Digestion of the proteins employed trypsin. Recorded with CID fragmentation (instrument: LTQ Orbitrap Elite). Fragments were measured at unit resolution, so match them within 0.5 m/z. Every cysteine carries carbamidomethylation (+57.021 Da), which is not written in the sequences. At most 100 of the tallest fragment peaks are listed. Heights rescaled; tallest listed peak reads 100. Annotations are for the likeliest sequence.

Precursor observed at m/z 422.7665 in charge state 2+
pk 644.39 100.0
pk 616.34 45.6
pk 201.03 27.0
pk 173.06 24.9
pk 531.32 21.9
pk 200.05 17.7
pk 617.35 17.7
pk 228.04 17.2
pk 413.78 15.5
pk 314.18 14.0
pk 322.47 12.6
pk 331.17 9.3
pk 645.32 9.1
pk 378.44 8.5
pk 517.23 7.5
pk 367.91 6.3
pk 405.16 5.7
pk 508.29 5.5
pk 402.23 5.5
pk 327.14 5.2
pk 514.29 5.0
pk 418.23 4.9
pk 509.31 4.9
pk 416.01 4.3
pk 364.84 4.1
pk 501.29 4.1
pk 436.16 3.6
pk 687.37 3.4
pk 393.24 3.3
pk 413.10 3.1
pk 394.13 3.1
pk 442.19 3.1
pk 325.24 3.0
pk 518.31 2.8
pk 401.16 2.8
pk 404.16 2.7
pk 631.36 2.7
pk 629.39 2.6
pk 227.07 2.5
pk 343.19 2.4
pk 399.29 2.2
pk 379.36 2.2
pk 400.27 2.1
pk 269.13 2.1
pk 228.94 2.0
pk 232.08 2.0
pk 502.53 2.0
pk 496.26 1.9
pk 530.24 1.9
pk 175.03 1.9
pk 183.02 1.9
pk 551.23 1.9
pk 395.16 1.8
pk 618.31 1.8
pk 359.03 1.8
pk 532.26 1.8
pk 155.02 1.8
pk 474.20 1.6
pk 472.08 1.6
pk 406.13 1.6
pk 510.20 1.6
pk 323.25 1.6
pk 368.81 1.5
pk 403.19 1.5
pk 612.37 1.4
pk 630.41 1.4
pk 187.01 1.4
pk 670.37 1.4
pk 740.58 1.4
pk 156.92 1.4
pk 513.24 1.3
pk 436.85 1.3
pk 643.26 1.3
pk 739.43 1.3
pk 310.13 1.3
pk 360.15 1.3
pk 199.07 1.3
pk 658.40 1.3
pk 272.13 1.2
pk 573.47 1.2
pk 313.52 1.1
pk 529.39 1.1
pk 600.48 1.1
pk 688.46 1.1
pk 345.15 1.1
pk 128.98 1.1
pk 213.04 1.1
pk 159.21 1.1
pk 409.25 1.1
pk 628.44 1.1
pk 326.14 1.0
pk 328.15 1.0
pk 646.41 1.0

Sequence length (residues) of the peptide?
Residues: 8.

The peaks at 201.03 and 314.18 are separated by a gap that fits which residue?
A difference of 113.15 is observed; it matches leucine or isoleucine (L/I), residue mass 113.08.

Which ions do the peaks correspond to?
644.39 y6 | 201.03 b2 | 173.06 a2 | 531.32 y5 | 413.78 precursor-H2O^2+ | 314.18 b3 | 331.17 y3 | 645.32 y6 13C | 418.23 y4 | 401.16 y4-NH3 | 399.29 a4 | 532.26 y5 13C

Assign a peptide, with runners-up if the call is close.
  TVILSGVR, near certain, 98%

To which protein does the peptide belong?
acetyl-CoA C-acetyltransferase (HNR31_001210, A0A7V9Z5R7), residues 4 to 11.